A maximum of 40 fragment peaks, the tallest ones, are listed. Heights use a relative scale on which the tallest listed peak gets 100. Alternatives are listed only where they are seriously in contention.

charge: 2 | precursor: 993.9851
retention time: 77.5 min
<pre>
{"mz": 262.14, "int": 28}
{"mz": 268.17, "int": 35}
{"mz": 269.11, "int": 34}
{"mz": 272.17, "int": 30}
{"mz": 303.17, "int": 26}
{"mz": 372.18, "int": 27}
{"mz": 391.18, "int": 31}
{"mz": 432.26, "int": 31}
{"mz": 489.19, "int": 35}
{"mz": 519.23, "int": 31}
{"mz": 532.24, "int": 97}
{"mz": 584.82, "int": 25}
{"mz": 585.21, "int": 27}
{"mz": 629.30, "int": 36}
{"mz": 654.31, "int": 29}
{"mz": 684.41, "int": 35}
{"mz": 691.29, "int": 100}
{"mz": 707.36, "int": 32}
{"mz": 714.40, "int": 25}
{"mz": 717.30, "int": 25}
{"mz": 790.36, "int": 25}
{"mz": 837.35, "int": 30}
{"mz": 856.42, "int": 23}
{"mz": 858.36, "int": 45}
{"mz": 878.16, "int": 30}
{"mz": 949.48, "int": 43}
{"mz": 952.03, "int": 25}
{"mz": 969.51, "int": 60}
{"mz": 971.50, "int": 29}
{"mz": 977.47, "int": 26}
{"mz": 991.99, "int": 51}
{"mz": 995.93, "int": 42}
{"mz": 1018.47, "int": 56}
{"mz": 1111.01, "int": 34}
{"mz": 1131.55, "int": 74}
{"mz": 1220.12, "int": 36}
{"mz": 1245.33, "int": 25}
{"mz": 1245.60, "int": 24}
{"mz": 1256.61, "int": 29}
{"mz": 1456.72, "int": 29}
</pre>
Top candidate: [Delta:H(2)C(2)]-YLDNPLNIDLVGDQDEK, probability 0.90
Modified residues: an acetaldehyde adduct on the N-terminus | Precursor mass error: -1.3 ppm | Backbone bonds with an ion: 9 of 16 | Order not fixed by the main ion series: Y1-L2, D3-N4, D9-L10, G12-Q14, D15-K17
Peak labels: 691.29 y(6), 532.24 b(4), 1131.55 y(10), 969.51 b(8), 1018.47 y(9), 629.30 b(5), 391.18 y(3), 303.17 b(2), 790.36 y(7), 1245.60 y(11), 856.42 b(7)

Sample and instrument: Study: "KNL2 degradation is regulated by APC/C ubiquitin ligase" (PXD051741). The sample was taken from Arabidopsis thaliana. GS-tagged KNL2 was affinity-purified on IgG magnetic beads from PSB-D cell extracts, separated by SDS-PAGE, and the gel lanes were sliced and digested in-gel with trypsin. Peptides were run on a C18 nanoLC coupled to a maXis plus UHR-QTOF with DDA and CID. Recorded for this sample: extract: IgG bead affinity purification, in-gel tryptic digest. Digestion enzyme: trypsin. Note that the instrument was maXis.